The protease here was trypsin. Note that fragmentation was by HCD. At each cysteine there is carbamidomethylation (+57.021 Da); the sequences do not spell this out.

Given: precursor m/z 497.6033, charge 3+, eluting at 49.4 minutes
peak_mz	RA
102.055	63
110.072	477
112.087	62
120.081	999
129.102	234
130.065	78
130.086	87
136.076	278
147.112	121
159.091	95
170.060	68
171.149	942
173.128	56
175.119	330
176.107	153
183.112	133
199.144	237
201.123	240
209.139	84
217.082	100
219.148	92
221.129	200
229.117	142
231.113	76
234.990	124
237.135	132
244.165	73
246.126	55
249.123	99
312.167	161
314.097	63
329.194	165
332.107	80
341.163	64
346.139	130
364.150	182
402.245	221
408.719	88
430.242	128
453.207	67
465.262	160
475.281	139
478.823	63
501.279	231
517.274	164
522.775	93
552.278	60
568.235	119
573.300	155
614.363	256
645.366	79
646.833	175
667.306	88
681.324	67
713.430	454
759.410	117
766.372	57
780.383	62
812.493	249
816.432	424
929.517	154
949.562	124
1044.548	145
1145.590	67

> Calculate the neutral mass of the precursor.
The neutral mass is 1489.788 Da, from (m/z − 1.00728) × 3.

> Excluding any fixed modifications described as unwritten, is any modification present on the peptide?
No, none.

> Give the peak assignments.
mz,ion
175.119,y1 +R
402.245,y3 +LN
517.274,y4 +D
645.366,y5 +K
759.410,y6 +N
816.432,y7 +G
408.719,y7^2+
929.517,y8 +L
465.262,y8^2+
1044.548,y9 +D
522.775,y9^2+
1145.590,y10 +T
573.300,y10^2+
646.833,y11^2+ +F
199.144,b2 +VV
171.149,a2
201.123,internal DL-CO
217.082,internal TD
221.129,internal FT-CO
229.117,internal DL
231.113,internal FT-H2O
249.123,internal FT
346.139,internal FTD-H2O
364.150,internal FTD
112.087,immonium R-NH3
120.081,immonium F

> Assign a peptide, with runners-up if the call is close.
1) VVFTDLGNKDLNR: 0.99